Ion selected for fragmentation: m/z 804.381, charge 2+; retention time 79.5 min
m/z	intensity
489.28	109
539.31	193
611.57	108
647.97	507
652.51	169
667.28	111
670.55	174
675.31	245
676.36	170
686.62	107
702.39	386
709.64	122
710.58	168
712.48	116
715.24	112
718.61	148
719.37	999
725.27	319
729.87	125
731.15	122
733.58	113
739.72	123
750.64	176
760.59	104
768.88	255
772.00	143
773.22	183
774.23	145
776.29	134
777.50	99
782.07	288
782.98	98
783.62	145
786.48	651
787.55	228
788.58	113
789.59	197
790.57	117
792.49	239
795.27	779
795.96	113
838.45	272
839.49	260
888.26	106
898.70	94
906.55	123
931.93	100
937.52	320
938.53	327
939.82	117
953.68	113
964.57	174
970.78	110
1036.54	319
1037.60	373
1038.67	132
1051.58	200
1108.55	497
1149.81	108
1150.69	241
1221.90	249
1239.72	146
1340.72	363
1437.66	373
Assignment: [+57.0215]-IPTMGSYVYYSNR
Reliability: 75%
Peak annotations: 719.37 -> y12^2; 795.27 -> precursor-H2O^2; 1108.55 -> y9; 702.39 -> y5; 1437.66 -> y12; 1340.72 -> y11; 1051.58 -> y8; 539.31 -> y4 or b5-H2O; 964.57 -> y7; 1239.72 -> y10; 906.55 -> b8

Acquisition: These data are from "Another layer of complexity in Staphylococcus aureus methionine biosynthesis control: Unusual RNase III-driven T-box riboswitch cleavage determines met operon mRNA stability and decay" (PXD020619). Taxon: Staphylococcus aureus subsp. aureus str. Newman. Sample conditions: strain: Newman; material: cells; medium: chemically defined medium without methionine; treatment: methionine addition after methionine deprivation; dose: 10 mM methionine; time: 60 min after methionine addition; method: Orbitrap Elite, label-free. The proteins were cleaved with trypsin. Fragmentation: CID. Expect fragment mass errors of up to 0.5 m/z.